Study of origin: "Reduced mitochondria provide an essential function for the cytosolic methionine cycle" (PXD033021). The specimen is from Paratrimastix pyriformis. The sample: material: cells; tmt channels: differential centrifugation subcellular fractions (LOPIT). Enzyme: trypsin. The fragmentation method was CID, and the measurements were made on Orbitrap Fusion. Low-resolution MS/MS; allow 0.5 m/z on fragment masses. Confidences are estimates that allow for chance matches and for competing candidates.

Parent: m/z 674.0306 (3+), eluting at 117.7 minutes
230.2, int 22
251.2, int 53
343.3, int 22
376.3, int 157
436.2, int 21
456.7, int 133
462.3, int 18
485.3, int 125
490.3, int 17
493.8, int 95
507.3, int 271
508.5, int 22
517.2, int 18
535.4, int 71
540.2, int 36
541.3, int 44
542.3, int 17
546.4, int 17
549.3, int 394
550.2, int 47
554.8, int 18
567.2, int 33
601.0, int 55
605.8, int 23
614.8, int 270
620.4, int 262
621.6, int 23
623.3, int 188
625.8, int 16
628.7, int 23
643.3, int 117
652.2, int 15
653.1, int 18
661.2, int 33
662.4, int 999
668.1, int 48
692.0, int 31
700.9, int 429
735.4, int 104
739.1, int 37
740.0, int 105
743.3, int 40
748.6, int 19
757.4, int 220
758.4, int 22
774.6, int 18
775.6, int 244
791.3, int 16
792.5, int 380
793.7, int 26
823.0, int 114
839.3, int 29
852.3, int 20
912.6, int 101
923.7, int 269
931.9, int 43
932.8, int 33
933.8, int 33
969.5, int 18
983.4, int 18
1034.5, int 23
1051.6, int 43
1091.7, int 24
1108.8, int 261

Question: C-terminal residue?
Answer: It is lysine (K).

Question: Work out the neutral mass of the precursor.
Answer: Neutral mass = 3 × (m/z − 1.00728) = 2019.070 Da.

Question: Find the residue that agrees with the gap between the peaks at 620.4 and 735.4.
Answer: The separation is 115.0, consistent with aspartate (D) at residue mass 115.0.

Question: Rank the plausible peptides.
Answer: [TMT6plex]-IFGDIHGQMGDLMK[TMT6plex] 99%

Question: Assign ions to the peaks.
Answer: 376.3 [y1]; 507.3 [y2]; 620.4 [y3]; 735.4 [y4]; 792.5 [y5]; 923.7 [y6]; 1051.6 [y7]; 623.3 [y9++]; 343.3 [b1]; 662.4 [b4]; 775.6 [b5]; 912.6 [b6]; 456.7 [b6++]; 969.5 [b7]; 485.3 [b7++]; 549.3 [b8++]; 643.3 [b10++]; 700.9 [b11++]; 823.0 [b13++]; 1034.5 [y7-NH3]; 508.5 [y2 M+1]; 793.7 [y5 M+1]